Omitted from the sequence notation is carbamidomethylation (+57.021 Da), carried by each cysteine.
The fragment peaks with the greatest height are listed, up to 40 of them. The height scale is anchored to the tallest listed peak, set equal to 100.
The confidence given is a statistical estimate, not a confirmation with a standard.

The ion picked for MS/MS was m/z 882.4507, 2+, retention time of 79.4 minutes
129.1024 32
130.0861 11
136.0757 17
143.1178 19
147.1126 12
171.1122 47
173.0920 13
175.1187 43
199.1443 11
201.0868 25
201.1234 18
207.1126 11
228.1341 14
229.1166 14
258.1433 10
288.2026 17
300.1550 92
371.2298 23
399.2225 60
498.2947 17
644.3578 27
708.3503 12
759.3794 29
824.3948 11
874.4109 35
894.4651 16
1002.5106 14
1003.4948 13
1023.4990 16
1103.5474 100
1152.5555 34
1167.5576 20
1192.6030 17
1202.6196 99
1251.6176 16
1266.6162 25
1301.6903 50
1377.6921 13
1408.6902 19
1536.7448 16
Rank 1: VAEVVVTKDDCLLM[Oxidation]R
Reliability: high
Mods: oxidation on M14 | Chemical formula: C74H130N20O25S2 | Monoisotopic mass: 1762.8957 Da | Precursor error: -5.0 ppm | Bonds covered: 7 of 14 | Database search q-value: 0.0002 | Order not shown by the fragments: V1-A2, T7-D10, C11-M14
Fragment assignments: 175.1187 is y1, 708.3503 is y5, 1167.5576 is y9, 1266.6162 is y10, 171.1122 is b2, 300.1550 is b3, 399.2225 is b4, 498.2947 is b5, 644.3578 is y5-CH4SO, 759.3794 is y6-CH4SO, 874.4109 is y7-CH4SO, 1103.5474 is y9-CH4SO, 1202.6196 is y10-CH4SO, 1301.6903 is y11-CH4SO, 143.1178 is a2, 371.2298 is a4

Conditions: The sample was sourced from Schistosoma mansoni. Conditions of this sample: material: male posterior third (back end); time: adult, 45 days after mouse infection; sex: male. Proteolytic enzyme: trypsin.